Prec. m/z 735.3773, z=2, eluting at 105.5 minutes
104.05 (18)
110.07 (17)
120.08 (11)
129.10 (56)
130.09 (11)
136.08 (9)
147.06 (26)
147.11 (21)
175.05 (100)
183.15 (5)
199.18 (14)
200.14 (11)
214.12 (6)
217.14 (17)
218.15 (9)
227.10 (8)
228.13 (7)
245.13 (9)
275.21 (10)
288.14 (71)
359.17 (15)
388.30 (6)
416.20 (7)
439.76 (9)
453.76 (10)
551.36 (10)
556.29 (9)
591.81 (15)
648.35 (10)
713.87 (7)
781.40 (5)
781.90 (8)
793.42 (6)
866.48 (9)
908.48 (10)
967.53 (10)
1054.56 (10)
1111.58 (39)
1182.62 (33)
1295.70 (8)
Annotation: 147.11 = y1, 275.21 = y2, 388.30 = y3, 551.36 = y4, 866.48 = y6, 967.53 = y7, 1054.56 = y8, 1111.58 = y9, 556.29 = y9^2, 1182.62 = y10, 591.81 = y10^2, 1295.70 = y11, 648.35 = y11^2, 175.05 = b1, 288.14 = b2, 359.17 = b3, 416.20 = b4, 129.10 = y1-H2O, 130.09 = y1-NH3, 147.06 = a1, 104.05 = Imm-M, 136.08 = Imm-Y
Best candidate: [+43.0058]-MLAGSTWEYLKK (fairly high)
Elemental formula: C67H104N16O19S
Precursor mass error: +1.1 ppm
Matched intensity: 75%
Bonds covered: 10 of 11

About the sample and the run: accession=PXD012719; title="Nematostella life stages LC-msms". Sample source (organism): Nematostella vectensis. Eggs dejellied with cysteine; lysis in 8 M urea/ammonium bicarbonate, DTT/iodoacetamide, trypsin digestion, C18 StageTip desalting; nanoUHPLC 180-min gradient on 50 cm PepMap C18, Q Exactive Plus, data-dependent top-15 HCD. Digestion of the proteins employed trypsin. The fragments were produced by HCD.